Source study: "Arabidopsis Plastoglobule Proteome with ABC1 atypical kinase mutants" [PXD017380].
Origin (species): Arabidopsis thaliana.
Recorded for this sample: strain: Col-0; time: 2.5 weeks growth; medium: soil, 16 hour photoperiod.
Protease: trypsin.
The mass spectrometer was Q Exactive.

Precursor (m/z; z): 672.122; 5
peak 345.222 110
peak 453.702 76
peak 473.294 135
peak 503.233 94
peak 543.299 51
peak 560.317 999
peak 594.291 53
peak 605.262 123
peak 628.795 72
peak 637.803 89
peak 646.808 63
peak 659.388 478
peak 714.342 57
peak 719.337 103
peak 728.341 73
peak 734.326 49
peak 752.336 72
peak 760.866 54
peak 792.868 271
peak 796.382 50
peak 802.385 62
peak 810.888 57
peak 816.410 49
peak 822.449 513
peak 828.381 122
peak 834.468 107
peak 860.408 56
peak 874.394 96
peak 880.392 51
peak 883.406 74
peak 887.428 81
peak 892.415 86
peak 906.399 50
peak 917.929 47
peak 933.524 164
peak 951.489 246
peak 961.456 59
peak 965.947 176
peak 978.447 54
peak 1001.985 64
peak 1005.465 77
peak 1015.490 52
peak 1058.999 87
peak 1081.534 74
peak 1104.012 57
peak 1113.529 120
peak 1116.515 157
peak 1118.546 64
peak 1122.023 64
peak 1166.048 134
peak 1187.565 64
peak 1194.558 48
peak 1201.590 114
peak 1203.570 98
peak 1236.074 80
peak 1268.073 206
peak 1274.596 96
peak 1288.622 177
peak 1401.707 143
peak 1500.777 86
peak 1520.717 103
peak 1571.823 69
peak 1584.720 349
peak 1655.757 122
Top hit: GM(ox)VDSVFQAPM(ox)GTGTHHAVLSSYEYVSQGLR, probability 99%
Theoretical neutral mass: 3355.5602 Da
Backbone bonds with an ion: 15 of 30
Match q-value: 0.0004
Measured neutral mass: 3355.574 Da
Order taken from the database: G1-V6, A9-M11, G12-H17, S27-Q28, G29-R31
Assignments:
345.222 → y3
560.317 → y5
605.262 → b6
659.388 → y6
719.337 → b21^3
734.326 → b7-H2O
752.336 → b7
822.449 → y7
880.392 → b8
887.428 → b9-CH4SO
951.489 → y8
978.447 → b19^2
1081.534 → y20^2
1122.023 → b22^2
1194.558 → b23-H2O^2
1201.590 → y10
1268.073 → b24^2
1288.622 → y11
1401.707 → y12
1500.777 → y13
1571.823 → y14
1584.720 → b16-CH4SO